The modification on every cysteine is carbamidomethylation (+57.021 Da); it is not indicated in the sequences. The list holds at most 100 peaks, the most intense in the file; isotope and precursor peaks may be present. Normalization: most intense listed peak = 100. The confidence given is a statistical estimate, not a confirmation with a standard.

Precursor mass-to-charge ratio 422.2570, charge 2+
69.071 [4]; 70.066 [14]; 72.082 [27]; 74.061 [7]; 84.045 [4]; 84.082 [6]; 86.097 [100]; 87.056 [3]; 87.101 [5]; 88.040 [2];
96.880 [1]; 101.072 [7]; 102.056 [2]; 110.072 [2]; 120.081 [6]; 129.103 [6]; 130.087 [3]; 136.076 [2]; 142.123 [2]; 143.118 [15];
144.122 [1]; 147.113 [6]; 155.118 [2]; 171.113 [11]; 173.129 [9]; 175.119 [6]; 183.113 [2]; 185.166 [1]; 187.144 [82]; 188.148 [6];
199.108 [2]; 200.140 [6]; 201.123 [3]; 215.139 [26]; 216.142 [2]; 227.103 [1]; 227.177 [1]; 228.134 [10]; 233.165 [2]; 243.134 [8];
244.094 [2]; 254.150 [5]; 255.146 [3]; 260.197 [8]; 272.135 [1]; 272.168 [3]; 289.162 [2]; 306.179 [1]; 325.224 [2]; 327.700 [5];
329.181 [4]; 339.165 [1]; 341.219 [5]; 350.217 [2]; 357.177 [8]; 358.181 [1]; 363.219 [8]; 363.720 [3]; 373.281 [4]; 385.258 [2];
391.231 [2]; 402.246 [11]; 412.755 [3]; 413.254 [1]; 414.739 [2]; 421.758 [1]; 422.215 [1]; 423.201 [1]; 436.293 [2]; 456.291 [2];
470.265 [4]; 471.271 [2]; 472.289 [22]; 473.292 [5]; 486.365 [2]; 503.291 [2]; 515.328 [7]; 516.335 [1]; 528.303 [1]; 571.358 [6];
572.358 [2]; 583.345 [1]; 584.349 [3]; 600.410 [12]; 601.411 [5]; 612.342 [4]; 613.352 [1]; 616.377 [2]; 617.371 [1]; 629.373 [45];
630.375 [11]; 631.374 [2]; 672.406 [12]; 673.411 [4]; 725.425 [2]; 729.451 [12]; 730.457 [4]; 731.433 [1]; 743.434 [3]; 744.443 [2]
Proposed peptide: TINILNR
Confidence in the match: highly likely, 95%
Competing matches: none in contention
PTMs: none
Calculated mass: 842.4974 Da
Error: +2.4 ppm
Cleavages seen: 5 of 6
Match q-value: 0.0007
Measured neutral mass: 842.499 Da
Order not shown by the fragments: T1-I2
Fragment matches: 74.06 = a1 | 86.10 = imm(L/I) | 87.06 = imm(N) | 87.10 = imm(L/I) isotope | 175.12 = y1 | 187.14 = a2 | 188.15 = a2 isotope | 200.14 = internal IN-CO | 215.14 = b2 | 216.14 = b2 isotope | 227.18 = internal IL | 228.13 = internal IN | 272.14 = y2-NH3 | 289.16 = y2 | 329.18 = b3 | 341.22 = internal INI | 363.22 = y6-NH3++ | 363.72 = y6-NH3++ isotope | 402.25 = y3 | 515.33 = y4 | 516.34 = y4 isotope | 612.34 = y5-NH3 | 629.37 = y5 | 630.38 = y5 isotope | 631.37 = y5 2nd isotope | 725.43 = y6-NH3
Likely also present: VATVSLPR [z=2] - 171.11 = b2 | 385.26 = y3 | 472.29 = y4 | 571.36 = y5 | 672.41 = y6

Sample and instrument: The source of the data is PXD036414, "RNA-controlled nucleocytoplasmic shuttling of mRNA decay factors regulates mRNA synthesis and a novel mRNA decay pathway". Sample origin: Saccharomyces cerevisiae. The sample: treatment: anti-FLAG pull-down (bait Xrn1-FLAG); extract: SDS-PAGE in-gel tryptic digest. Protein digestion was performed with trypsin. Data were collected with HCD fragmentation on Q Exactive.